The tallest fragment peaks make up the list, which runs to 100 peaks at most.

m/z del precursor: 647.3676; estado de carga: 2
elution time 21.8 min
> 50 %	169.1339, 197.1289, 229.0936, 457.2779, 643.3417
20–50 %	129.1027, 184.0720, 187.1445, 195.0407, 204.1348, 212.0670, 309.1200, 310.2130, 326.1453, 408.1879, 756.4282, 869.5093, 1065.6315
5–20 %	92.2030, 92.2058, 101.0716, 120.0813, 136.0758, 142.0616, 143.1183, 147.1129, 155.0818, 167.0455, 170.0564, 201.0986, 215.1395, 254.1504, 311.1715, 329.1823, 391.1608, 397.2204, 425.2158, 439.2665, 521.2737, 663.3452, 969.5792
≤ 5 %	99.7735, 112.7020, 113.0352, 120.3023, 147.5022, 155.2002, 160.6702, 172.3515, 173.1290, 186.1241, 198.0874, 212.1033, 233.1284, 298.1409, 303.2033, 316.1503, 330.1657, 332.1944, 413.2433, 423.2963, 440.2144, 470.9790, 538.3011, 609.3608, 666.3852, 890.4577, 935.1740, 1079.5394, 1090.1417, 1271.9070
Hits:
* NNPVLIGEPGVGK (strong, 90%)
* NNPVLLGEPGVGK (very weak, 5%)
Mods: none | Formula: C57H96N16O18 | Precursor error: +9.1 ppm | Neutral mass: 1292.721 Da
Annotation, taking the likeliest candidate: 147.1129: y(1)+; 204.1348: y(2)+; 303.2033: y(3)+; 457.2779: y(5)+; 643.3417: y(7)+; 756.4282: y(8)+; 869.5093: y(9)+; 1065.6315: y(11)+; 229.0936: b(2)+; 326.1453: b(3)+; 425.2158: b(4)+; 538.3011: b(5)+; 129.1027: y(1)-H2O+; 186.1241: y(2)-H2O+; 212.0670: b(2)-NH3+; 309.1200: b(3)-NH3+; 408.1879: b(4)-NH3+; 521.2737: b(5)-NH3+; 201.0986: a(2)+; 397.2204: a(4)+; 155.0818: internal-PG; 169.1339: internal-PV-CO; 197.1289: internal-PV; 212.1033: internal-NP; 254.1504: internal-PGV; 310.2130: internal-PVL; 311.1715: internal-NPV; 413.2433: internal-LIGE; 423.2963: internal-PVLI; 609.3608: internal-PVLIGE

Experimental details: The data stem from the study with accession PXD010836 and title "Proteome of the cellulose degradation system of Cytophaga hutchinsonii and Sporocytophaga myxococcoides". Species listed for the study: Cytophaga hutchinsonii and Sporocytophaga myxococcoides. Peptides were generated by digestion with trypsin. MS/MS on Q Exactive, fragmentation by HCD.